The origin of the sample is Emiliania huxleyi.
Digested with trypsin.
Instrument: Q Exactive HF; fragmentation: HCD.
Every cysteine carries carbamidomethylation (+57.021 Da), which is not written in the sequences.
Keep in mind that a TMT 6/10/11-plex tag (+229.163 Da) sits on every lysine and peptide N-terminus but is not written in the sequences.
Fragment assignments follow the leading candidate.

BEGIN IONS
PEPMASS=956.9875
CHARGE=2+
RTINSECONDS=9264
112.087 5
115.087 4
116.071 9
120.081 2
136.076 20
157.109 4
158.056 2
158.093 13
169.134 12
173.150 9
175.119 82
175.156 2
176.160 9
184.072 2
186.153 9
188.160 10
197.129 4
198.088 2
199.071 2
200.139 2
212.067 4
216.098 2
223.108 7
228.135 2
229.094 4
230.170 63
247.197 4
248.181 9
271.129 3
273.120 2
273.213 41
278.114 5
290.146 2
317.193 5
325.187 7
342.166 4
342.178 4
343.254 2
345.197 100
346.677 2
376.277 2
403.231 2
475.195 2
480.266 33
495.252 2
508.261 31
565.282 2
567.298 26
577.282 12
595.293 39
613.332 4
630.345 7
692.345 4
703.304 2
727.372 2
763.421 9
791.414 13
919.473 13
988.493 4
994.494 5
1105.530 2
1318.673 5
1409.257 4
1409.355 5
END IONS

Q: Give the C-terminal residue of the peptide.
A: The residue is arginine (R).

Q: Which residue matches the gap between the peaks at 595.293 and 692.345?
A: The step is 97.052; proline (P) has residue mass 97.053 and matches it.

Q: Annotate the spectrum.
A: 345.197 [b1], 175.119 [y1], 230.170 [whole tag], 595.293 [b3], 480.266 [a2], 508.261 [b2], 567.298 [a3], 136.076 [imm Y], 791.414 [b5], 919.473 [b6], 158.093 [y1-17], 577.282 [b3-18], 169.134 [int. PV-28], 763.421 [a5], 325.187 [int. PVQ], 278.114 [int. YN], 994.494 [y8], 112.087 [imm R-17], 1318.673 [y11], 613.332 [y5-17], 229.094 [int. NN], 157.109 [y1-18], 197.129 [int. PV], 988.493 [b7-18], 342.178 [int. NNL], 692.345 [b4], 228.135 [int. VQ], 198.088 [int. QS-18], 273.120 [y2-17], 216.098 [int. QS], 727.372 [y6-17], 403.231 [y3], 290.146 [y2], 1105.530 [y9-17], 200.139 [int. VQ-28]

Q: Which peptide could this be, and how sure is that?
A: DYSPVQSYNNLLDR - 99%

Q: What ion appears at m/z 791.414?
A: m/z 791.414 is identified as b5, representing the first 5 residues (DYSPV), charge 1+.

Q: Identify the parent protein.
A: Photosystem I P700 chlorophyll a apoprotein A1 (psaA, Q4G3F6), residues 416 to 429.

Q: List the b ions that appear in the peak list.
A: b1, b2, b3, b4, b5 and b6.